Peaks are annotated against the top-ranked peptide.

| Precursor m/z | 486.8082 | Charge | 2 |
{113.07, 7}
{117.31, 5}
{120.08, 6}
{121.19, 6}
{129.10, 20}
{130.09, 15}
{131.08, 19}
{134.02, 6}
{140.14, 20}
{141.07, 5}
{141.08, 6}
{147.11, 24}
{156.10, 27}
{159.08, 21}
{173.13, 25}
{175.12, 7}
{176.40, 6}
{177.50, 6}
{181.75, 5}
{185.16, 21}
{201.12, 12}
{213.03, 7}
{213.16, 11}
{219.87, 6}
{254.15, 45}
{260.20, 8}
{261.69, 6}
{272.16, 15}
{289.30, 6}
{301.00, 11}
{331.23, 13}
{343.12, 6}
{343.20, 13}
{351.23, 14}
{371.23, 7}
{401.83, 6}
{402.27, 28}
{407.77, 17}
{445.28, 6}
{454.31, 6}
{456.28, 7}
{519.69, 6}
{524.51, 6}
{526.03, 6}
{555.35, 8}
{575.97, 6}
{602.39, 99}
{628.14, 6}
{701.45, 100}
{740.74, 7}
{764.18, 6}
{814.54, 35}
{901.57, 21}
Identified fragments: 129.10 y1-H2O, 130.09 y1-NH3, 131.08 a2, 141.07 b2-H2O, 147.11 y1, 159.08 b2, 173.13 int SL-CO, 185.16 int LV-CO, 201.12 int SL, 213.16 int LV, 254.15 b3-H2O, 260.20 y2, 272.16 b3, 331.23 y3, 343.20 int K(+72.02)AA, 351.23 y6 2+, 371.23 b4, 402.27 y4, 407.77 y7 2+, 456.28 int K(+72.02)AAL, 602.39 y5, 701.45 y6, 814.54 y7, 901.57 y8
Leading candidate: ASLVK(+72.02)AALK 90%
Modifications: lactylation on K5; Molecular formula: C44H81N11O13; Intensity explained: 73%; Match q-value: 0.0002; Observed mass: 971.602 Da; Residues whose order the peaks leave open: none

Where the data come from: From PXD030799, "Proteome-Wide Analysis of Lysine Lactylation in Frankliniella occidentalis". The sample comes from Frankliniella sp. BIOUG14947-G11. The sample: material: whole insect; extract: anti-lactyllysine immunoaffinity enrichment. The proteins were cleaved with trypsin. How were the spectra acquired? On Q Exactive HF, using HCD.